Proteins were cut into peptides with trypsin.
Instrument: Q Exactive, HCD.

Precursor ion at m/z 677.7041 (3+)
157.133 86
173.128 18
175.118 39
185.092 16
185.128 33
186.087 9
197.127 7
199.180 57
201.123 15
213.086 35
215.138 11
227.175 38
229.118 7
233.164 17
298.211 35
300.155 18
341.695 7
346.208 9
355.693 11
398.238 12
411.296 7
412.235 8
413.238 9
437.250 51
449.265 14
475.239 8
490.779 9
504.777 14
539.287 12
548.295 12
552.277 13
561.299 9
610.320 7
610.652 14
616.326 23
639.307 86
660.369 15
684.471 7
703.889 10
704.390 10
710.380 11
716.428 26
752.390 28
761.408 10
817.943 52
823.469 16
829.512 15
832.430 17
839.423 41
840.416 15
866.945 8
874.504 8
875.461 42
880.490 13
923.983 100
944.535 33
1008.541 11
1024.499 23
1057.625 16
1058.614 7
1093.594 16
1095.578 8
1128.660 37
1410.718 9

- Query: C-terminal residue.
  Arginine [R].

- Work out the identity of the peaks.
  157.133 a2; 173.128 internal SL-CO; 175.118 y1; 185.092 internal PD-CO; 185.128 b2; 186.087 internal GQ; 199.180 internal LL-CO; 201.123 internal SL; 213.086 internal PD; 227.175 internal LL; 229.118 internal DL; 437.250 y3; 475.239 y8-H2O^2; 552.277 y4; 616.326 y16^3; 639.307 y5; 703.889 y12^2; 704.390 y12^2 isotope; 710.380 internal PDLDRL; 752.390 y6; 761.408 y13^2; 817.943 y14^2; 839.423 y7; 866.945 y15-NH3^2; 875.461 y15^2; 923.983 y16^2; 1024.499 y9

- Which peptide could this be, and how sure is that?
  ALPDLDRLLGQSLSDYVR (good, 90%)